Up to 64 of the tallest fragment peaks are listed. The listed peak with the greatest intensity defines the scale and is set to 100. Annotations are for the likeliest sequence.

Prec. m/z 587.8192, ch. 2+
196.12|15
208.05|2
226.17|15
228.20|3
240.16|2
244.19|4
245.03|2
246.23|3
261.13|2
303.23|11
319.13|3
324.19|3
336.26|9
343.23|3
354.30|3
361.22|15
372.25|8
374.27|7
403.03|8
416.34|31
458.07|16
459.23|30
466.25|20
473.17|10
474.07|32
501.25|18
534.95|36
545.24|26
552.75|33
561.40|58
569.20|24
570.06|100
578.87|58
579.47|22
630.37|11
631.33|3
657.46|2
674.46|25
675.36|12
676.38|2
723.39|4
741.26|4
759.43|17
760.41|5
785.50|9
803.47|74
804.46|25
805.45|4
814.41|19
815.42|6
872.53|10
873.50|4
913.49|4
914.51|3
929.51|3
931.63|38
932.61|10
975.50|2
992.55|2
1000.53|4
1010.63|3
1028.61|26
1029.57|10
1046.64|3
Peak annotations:
246.23 → y2+
303.23 → y3+
416.34 → y4+
545.24 → y5+
674.46 → y6+
803.47 → y7+
931.63 → y8+
466.25 → y8++
244.19 → b2+
372.25 → b3+
501.25 → b4+
630.37 → b5+
759.43 → b6+
872.53 → b7+
929.51 → b8+
1028.61 → b9+
228.20 → y2-H2O+
657.46 → y6-NH3+
785.50 → y7-H2O+
913.49 → y8-H2O+
226.17 → b2-H2O+
354.30 → b3-H2O+
1010.63 → b9-H2O+
578.87 → parent-H2O++
631.33 → b5+ isotope
675.36 → y6+ isotope
760.41 → b6+ isotope
804.46 → y7+ isotope
873.50 → b7+ isotope
932.61 → y8+ isotope
1029.57 → b9+ isotope
Peptide call: SK[Formyl]KEEELGVK - weak / [Formyl]-SKKEEELGVK - very weak / S[Formyl]KKEEELGVK - very weak
Positional isomers that this scan does not fully resolve.
Protein: Transcription regulatory protein SNF2 (SNF2, P22082); Location: 1305-1314

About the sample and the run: The biological material was derived from Saccharomyces cerevisiae. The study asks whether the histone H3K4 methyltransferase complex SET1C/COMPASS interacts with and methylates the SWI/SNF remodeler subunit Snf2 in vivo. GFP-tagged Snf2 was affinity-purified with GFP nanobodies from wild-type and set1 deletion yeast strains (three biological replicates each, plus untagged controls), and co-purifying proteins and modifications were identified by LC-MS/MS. Conditions of this sample: material: Snf2-GFP affinity purification; extract: GFP nanobody pull-down, in-gel trypsin digest. Digestion protease: trypsin. Measurements were performed with Orbitrap Fusion as the instrument. Expect fragment mass errors of up to 0.5 m/z.